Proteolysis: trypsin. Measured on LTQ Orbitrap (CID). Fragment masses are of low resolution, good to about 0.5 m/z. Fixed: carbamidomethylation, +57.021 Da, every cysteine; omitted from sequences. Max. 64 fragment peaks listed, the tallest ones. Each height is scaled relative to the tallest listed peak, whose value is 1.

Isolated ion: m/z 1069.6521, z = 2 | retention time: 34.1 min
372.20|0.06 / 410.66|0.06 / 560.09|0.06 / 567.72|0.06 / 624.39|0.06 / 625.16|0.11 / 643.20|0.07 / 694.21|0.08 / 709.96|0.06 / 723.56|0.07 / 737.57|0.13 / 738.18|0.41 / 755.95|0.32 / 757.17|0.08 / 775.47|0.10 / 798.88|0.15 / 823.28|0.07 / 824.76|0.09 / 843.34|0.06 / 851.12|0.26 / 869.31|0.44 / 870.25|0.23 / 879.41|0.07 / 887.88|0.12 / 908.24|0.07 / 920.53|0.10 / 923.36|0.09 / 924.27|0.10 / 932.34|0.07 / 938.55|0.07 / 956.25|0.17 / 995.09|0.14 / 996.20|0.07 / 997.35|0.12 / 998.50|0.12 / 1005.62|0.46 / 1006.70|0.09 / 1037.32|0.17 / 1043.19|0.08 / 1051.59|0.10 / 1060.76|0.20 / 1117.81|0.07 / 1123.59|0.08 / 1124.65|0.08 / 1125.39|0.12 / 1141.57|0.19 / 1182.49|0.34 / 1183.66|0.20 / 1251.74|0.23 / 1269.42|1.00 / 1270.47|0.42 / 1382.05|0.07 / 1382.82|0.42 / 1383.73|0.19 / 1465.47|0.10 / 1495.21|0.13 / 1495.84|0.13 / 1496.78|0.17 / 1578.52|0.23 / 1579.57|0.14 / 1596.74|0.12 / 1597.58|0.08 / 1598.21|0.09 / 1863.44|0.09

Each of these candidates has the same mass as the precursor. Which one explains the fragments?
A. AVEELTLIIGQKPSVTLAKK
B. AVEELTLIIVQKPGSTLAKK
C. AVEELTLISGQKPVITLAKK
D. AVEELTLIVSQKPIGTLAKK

C, i.e. AVEELTLISGQKPVITLAKK. b and y ions with a match: 14 for A, 13 for B, 19 for C and 14 for D.

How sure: 0.99
Peak assignments:
m/z 1269.42: y12 or b12
m/z 869.31: y8 or b8
m/z 1382.82: y13
m/z 738.18: b7-H2O
m/z 1182.49: y11
m/z 755.95: b7
m/z 851.12: b8-H2O
m/z 1578.52: b15
m/z 1183.66: y11 isotope
m/z 1383.73: y13 isotope
m/z 1141.57: b11
m/z 956.25: b9
m/z 798.88: y15 2+
m/z 1579.57: b15 isotope
m/z 1495.84: y14
m/z 997.35: y9
m/z 1125.39: y10
m/z 1596.74: y15
m/z 625.16: b6-H2O
m/z 1465.47: b14
m/z 1597.58: y15 isotope
m/z 1123.59: b11-H2O
m/z 643.20: b6
m/z 932.34: b18 2+
m/z 560.09: y5